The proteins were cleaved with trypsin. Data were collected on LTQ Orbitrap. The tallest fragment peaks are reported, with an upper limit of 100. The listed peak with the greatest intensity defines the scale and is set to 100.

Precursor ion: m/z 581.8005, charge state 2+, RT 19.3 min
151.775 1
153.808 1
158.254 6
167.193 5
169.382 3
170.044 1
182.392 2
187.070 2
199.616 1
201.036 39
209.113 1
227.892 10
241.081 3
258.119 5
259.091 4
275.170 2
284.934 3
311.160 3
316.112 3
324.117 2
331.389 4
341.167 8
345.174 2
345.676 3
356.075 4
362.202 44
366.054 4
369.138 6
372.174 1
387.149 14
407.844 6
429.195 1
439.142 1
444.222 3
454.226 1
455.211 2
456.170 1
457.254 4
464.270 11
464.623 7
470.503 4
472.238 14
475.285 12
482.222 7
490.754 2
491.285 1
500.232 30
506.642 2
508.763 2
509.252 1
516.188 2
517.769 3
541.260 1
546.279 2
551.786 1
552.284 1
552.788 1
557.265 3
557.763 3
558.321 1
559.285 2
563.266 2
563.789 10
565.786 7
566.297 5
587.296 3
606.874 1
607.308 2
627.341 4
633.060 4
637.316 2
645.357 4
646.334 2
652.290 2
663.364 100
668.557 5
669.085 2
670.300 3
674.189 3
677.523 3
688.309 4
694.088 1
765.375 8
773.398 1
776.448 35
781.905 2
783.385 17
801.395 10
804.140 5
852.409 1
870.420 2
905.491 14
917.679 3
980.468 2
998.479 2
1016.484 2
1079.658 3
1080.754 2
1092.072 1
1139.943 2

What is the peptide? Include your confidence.
AGQ[+0.9840]EISTISQK
P(correct): 98%

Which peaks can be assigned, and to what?
y2 (275.170), y3 (362.202), y4 (475.285), y6 (663.364), y7 (776.448), y8 (905.491), y9++ (517.769), y10++ (546.279), b4 (387.149), b5 (500.232), b7 (688.309), b8 (801.395), b10 (1016.484), y3-NH3 (345.174), y5-H2O (558.321), y6-H2O (645.357), y6-NH3 (646.334), y9-H2O++ (508.763), y9-NH3++ (509.252), b3-NH3 (241.081), b4-H2O (369.138), b5-H2O (482.222), b7-H2O (670.300), b8-H2O (783.385), b9-H2O (870.420), b10-H2O (998.479), a5 (472.238), a8 (773.398), GQ[+0.9840] internal (187.070), Q[+0.9840]E internal (259.091), GQ[+0.9840]E internal (316.112), Q[+0.9840]EI internal (372.174), GQ[+0.9840]EI internal (429.195)

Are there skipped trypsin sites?
Count: 0.

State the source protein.
Apolipophorins (A0A8R2AHC4), residues 2410 to 2420 (not unique: other genes encoding it, 2).

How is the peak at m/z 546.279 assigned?
m/z 546.279 is identified as y10++, representing the last 10 residues (GQEISTISQK), charge 2+.

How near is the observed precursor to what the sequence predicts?
The theoretical value, m/z 581.8011, yields a relative error of -1.1 ppm.